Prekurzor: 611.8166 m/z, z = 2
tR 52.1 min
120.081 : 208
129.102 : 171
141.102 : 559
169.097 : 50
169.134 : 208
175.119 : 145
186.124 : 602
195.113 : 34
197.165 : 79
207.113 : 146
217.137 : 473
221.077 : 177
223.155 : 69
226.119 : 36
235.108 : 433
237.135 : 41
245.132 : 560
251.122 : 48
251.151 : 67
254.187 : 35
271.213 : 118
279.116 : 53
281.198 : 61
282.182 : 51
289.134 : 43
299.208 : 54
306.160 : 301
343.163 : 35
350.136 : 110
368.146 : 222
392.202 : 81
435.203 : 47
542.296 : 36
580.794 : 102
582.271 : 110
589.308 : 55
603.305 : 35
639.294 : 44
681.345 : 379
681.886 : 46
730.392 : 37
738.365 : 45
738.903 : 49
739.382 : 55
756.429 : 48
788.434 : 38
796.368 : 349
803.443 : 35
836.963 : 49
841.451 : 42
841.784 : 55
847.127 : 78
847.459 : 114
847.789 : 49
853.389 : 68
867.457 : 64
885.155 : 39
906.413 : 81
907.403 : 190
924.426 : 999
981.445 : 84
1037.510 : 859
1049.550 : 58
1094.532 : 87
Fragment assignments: [(175.12, "y1 +R"), (306.16, "y2 +M"), (435.20, "y3 +E"), (582.27, "y4 +F"), (681.35, "y5 +V"), (796.37, "y6 +D"), (924.43, "y7 +Q"), (1037.51, "y8 +L"), (299.21, "b2 +K(+57.02)L"), (542.30, "b4 +QD"), (788.43, "b6 +VF"), (289.13, "y2-NH3"), (906.41, "y7-H2O"), (907.40, "y7-NH3"), (281.20, "b2-H2O"), (282.18, "b2-NH3"), (271.21, "a2"), (603.31, "prec-NH3(2+)"), (343.16, "int QDV"), (120.08, "F immonium")]
Peptide call: K(+57.02)LQDVFEMR (moderate, 75%) / (+57.02)-KLQDVFEMR (very weak, 15%)
Neutral mass: 1221.619 Da

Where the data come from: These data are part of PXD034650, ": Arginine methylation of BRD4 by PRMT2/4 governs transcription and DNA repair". Material from Homo sapiens was analysed. Recorded for this sample: strain: HEK293T; material: Myc-BRD4 immunoprecipitate gel band; genotype: overexpression of Myc-BRD4. The digestion used trypsin. Setup: Orbitrap Fusion Lumos, HCD.